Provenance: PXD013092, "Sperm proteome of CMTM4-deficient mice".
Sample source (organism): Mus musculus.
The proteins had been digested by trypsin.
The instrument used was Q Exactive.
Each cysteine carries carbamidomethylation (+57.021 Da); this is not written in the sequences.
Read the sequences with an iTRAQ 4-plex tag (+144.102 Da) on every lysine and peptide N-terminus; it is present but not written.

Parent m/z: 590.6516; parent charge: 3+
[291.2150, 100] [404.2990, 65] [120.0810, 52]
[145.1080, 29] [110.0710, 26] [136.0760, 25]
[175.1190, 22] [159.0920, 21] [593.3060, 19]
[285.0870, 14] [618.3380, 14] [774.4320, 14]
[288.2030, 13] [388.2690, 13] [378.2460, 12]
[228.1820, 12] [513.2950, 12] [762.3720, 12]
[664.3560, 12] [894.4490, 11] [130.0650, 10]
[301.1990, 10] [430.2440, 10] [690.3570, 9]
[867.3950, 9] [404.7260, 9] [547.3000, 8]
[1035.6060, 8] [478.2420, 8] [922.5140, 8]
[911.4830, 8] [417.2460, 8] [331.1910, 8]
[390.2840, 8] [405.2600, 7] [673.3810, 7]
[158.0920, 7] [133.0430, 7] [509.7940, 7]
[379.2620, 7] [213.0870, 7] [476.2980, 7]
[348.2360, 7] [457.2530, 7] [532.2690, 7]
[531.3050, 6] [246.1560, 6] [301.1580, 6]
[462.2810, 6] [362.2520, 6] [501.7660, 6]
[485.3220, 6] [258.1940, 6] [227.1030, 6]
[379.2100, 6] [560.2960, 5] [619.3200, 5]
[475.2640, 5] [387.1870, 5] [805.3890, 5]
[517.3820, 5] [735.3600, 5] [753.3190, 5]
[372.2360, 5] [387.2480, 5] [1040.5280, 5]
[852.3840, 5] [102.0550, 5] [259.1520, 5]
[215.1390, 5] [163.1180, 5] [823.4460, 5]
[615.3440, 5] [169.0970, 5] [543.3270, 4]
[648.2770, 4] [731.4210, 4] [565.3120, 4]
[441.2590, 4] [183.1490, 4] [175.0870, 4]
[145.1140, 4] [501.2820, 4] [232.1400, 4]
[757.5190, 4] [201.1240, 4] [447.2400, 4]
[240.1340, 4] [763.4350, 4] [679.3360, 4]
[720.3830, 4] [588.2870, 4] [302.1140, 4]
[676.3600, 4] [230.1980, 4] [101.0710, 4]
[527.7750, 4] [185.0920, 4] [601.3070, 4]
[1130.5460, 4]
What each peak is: y1 (291.2150); immonium F (120.0810); tag ion (145.1080); immonium Y (136.0760); b4 (593.3060); y5 (664.3560); b7 (894.4490); b3 (430.2440); b5 (690.3570); y2 (405.2600); y3 (476.2980); y2-H2O (387.2480); immonium E (102.0550); a4 (565.3120); y6 (763.4350); y12²⁺ (720.3830)
Shortlist:
1. GEVYPFGIVGMANK	very high, 99%
Theoretical neutral mass: 1768.9426 Da
Intensity explained: 32%
Backbone bonds with an ion: 10 of 13
Protein match: Cold shock domain-containing protein E1 (Csde1, Q91W50)
Protein positions: 629-642
Species: Mus musculus